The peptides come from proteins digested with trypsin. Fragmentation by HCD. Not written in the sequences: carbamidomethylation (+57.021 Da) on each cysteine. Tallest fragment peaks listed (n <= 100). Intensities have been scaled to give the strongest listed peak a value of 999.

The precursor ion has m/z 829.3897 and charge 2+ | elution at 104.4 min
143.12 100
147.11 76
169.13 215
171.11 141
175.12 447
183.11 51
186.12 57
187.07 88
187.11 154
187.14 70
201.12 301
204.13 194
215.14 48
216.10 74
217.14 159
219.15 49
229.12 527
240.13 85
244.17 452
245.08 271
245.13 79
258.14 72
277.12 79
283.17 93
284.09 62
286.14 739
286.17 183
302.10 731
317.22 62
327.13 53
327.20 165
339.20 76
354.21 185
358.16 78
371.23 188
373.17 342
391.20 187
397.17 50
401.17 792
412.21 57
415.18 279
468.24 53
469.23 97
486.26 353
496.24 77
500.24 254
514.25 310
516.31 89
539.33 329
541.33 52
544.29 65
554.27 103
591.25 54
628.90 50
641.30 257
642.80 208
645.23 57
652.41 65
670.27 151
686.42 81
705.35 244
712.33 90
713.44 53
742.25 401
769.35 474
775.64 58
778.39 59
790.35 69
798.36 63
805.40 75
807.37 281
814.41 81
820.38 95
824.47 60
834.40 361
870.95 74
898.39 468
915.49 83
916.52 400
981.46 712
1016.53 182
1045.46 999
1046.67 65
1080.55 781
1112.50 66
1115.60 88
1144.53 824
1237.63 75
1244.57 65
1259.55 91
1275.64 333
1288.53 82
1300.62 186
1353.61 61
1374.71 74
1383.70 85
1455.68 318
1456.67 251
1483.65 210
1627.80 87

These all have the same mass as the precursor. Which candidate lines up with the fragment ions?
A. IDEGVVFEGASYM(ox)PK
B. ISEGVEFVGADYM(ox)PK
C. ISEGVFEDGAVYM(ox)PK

A.

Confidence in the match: confident
Fragment matches:
y1 +K	147.11
y2 +P	244.17
y3 +M(ox)	391.20
y4 +Y	554.27
y5 +S	641.30
y6 +A	712.33
y7 +G	769.35
y8 +E	898.39
y9 +F	1045.46
y10 +V	1144.53
y12 +GV	1300.62
b2 +ID	229.12
b3 +E	358.16
b4 +G	415.18
b5 +V	514.25
y3-CH4SO	327.20
y7-CH4SO	705.35
y9-CH4SO	981.46
b4-H2O	397.17
b5-H2O	496.24
a2	201.12
a5	486.26
p-H2O++	820.38
internal GAS	216.10
internal DEG-H2O	284.09
internal EGV	286.14
internal DEG	302.10
internal DEGV	401.17